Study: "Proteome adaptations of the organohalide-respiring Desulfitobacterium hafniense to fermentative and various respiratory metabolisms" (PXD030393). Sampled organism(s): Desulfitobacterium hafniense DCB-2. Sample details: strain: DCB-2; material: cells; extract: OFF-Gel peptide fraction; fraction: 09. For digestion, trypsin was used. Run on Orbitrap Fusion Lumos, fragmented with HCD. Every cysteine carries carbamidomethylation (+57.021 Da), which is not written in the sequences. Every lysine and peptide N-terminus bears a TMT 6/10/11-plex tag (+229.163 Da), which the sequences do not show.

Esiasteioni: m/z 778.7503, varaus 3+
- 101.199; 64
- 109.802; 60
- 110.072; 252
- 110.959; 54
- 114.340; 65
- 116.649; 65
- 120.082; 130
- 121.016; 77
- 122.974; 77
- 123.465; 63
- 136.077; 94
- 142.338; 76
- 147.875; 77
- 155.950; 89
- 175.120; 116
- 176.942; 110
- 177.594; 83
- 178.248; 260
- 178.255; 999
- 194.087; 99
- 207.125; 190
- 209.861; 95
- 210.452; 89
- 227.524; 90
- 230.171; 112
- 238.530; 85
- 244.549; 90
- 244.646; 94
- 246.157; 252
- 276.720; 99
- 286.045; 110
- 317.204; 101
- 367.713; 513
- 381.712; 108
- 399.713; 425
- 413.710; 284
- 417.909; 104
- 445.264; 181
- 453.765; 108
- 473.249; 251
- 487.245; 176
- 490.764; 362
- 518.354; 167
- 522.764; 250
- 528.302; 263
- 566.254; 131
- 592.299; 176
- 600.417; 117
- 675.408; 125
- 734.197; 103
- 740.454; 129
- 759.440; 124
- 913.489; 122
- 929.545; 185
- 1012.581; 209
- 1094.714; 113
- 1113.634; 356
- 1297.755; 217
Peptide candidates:
  SQM[Oxidation]PHFAITM[Oxidation]GIGTILEAR (near certain)
Modifications: oxidation on M3 and oxidation on M10
Formula: C99[13C]4H169N26[15N]O30S2
Monoisotopic mass: 2333.2075 Da
Share of listed intensity explained: 36%
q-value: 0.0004
Measured neutral mass: 2333.229 Da
Interpreted peaks:
110.072,immonium H
120.082,immonium F
175.120,y1
230.171,intact tag
244.646,y4^2
246.157,y2
317.204,b1
413.710,b5^2
445.264,b2
487.245,b6^2
522.764,b7^2
528.302,b3-64
592.299,b3
759.440,y7
929.545,y9
1012.581,y10-64
1113.634,y11-64
1297.755,y13-64